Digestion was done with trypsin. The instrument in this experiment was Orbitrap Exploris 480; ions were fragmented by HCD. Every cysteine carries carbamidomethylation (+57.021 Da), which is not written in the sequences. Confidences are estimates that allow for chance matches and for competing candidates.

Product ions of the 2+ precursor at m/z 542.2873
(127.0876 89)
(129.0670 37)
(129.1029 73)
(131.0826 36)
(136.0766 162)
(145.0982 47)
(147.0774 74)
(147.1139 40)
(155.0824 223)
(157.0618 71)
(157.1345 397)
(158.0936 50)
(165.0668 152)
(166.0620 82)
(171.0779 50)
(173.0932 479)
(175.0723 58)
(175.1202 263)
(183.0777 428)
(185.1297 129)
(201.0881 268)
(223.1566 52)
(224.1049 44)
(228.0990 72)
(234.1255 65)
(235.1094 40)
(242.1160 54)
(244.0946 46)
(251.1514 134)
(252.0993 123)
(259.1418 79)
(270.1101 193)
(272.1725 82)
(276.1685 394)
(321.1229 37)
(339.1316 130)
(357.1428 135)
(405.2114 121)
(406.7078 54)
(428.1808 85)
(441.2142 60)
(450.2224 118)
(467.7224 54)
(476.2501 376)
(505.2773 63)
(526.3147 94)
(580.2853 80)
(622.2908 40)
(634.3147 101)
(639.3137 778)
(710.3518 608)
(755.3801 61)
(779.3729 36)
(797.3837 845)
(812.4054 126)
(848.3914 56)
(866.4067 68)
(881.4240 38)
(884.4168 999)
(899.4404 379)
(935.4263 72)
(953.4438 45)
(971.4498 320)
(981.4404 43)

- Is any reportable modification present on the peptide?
  Nope.

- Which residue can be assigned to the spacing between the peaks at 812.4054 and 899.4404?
  Gap: 87.0350 | Match: serine (S) | Residue mass: 87.0320

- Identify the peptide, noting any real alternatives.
  ALSGGGDHTLR (probable, 90%)

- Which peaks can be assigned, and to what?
  175.1202 is y1 | 526.3147 is y4 | 755.3801 is y7 | 812.4054 is y8 | 406.7078 is y8²⁺ | 899.4404 is y9 | 450.2224 is y9²⁺ | 185.1297 is b2 | 158.0936 is y1-NH3 | 881.4240 is y9-H2O | 441.2142 is y9-H2O²⁺ | 157.1345 is a2